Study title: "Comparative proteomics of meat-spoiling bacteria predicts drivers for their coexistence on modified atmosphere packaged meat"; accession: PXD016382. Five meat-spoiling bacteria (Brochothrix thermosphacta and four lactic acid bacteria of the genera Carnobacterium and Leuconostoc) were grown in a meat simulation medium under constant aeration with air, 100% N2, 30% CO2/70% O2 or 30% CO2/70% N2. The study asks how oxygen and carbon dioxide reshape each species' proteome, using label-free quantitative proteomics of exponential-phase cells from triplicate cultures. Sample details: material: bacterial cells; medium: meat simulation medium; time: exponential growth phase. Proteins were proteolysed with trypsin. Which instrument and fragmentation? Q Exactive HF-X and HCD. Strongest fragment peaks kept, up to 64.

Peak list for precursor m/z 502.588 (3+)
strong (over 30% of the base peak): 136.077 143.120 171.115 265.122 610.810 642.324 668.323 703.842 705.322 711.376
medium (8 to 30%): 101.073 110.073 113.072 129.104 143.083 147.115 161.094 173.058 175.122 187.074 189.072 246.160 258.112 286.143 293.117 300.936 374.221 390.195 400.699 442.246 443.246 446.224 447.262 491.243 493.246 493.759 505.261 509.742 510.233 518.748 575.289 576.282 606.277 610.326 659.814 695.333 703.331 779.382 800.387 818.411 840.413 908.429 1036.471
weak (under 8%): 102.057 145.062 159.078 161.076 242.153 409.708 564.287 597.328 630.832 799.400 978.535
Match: VADALQEHHMQAR [0.99]
PTMs: none
Elemental formula: C62H100N22O20S
Calculated mass: 1504.7205 Da
Precursor neutral mass: 1504.742 Da
Residues whose order the peaks leave open: none
Labelled peaks:
175.122 → y1
246.160 → y2
374.221 → y3
505.261 → y4
642.324 → y5
779.382 → y6
390.195 → y6^2
908.429 → y7
518.748 → y8^2
575.289 → y9^2
610.810 → y10^2
668.323 → y11^2
703.842 → y12^2
171.115 → b2
286.143 → b3
509.742 → y8-H2O^2
510.233 → y8-NH3^2
659.814 → y11-NH3^2
695.333 → y12-NH3^2
143.120 → a2
159.078 → AD-CO internal
187.074 → AD internal
242.153 → LQ internal
258.112 → QE internal
101.073 → Imm-Q
102.057 → Imm-E
110.073 → Imm-H